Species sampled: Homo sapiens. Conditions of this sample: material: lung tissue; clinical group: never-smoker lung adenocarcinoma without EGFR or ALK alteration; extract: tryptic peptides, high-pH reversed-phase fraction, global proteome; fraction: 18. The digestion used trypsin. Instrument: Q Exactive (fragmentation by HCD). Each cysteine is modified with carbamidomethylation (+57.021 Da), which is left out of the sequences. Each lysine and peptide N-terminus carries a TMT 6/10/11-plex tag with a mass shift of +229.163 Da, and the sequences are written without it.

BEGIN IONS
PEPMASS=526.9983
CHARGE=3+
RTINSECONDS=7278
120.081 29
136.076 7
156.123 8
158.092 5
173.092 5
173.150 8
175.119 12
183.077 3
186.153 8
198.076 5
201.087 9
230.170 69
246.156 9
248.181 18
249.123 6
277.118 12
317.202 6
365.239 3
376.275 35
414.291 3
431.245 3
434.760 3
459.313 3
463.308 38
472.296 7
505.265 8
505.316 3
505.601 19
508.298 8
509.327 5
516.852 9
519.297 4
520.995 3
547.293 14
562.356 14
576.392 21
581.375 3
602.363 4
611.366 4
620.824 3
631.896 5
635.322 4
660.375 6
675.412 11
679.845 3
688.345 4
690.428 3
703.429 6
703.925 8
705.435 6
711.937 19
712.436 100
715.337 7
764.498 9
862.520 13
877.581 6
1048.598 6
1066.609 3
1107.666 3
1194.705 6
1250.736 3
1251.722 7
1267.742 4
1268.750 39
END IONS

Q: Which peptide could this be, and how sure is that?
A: STEIKWK (prob. 0.99)

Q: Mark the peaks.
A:
whole tag: 230.170
y_1: 376.275
y_2: 562.356
b_3: 547.293
y_4²⁺: 516.852
b_4: 660.375
b_1: 317.202
b_5²⁺: 509.327
y_6²⁺: 631.896
b_6²⁺: 602.363
a_3: 519.297
p-H2O³⁺: 520.995
y_5²⁺: 581.375